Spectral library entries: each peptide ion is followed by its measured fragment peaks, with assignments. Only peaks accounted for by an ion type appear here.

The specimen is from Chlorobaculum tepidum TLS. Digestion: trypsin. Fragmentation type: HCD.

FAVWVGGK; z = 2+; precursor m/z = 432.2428
186.123 903 "y2-H2O+", 191.118 9086 "a2+", 204.134 3508 "y2+", 219.112 6279 "b2+",
243.145 533 "y3-H2O+", 258.160 2986 "internal-VW-CO", 261.155 9999 "y3+", 286.155 3650 "internal-VW",
318.181 273 "b3+", 343.176 402 "internal-WVG", 357.192 1365 "internal-AVW", 360.224 7997 "y4+",
456.259 267 "internal-AVWV", 529.277 411 "y5-NH3+", 546.304 5273 "y5+", 645.372 4694 "y6+",
716.409 3176 "y7+"
Reliability: 0.99